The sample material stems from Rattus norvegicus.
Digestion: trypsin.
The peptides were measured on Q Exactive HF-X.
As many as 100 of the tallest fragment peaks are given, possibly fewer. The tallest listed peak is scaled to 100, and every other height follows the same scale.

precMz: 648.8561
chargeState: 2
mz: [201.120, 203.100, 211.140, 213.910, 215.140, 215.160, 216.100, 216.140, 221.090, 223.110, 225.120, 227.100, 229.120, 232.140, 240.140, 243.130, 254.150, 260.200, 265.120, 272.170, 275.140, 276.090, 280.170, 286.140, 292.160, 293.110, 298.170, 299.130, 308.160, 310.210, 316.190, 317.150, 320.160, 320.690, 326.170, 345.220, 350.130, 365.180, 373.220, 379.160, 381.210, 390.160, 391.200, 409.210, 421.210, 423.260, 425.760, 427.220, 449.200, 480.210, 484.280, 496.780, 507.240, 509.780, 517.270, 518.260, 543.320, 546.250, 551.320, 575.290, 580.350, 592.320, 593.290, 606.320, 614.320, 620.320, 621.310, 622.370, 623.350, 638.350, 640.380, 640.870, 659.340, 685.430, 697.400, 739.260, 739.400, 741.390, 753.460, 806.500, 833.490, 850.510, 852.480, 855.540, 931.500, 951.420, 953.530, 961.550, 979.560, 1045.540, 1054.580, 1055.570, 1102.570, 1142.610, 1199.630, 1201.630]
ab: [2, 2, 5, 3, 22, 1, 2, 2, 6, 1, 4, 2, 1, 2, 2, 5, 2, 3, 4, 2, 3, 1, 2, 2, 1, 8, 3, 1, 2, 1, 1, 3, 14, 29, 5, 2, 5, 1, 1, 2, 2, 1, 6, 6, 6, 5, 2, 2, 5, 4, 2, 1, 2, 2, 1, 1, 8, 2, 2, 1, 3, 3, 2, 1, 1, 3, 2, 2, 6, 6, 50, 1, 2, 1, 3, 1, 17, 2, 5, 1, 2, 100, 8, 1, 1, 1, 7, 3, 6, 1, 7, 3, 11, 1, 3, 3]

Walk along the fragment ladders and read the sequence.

The precursor is at m/z 648.8561, its charge is 2+, and its neutral mass is 1295.698 Da.

The y series is read from the C-terminus and starts from water plus a proton (19.018):
y2 260.200: +241.182 = perhaps K + L/I (order unknown)
y3 423.260: +163.060 = Y
y4 551.320: +128.060 = Q
y5 638.350: +87.030 = S
y6 739.400: +101.050 = T
y7 852.480: +113.080 = L/I
y8 953.530: +101.050 = T
y9 1054.580: +101.050 = T
Remainder from the last y ion to MH+: 242.12 = perhaps E + L/I, or K + N (order unknown)

Combined: [242.12]TTLTSQY[241.182]. These steps give only the mass of each gap. Mass does not tell L from I, so L stands for either.

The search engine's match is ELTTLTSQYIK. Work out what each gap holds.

- EL: calculated 242.127, observed 242.12
- IK: calculated 241.179, observed 241.182
Whole peptide: calculated 1295.697 Da, measured 1295.698.

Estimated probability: 0.99
Fragment matches: 215.140 is a_2; 739.400 is y_6; 852.480 is y_7; 953.530 is y_8; 1054.580 is y_9; 638.350 is y_5; 243.130 is b_2; 423.260 is y_3; 326.170 is b_3-H2O; 225.120 is b_2-H2O; 260.200 is y_2; 427.220 is b_4-H2O; 551.320 is y_4; 316.190 is a_3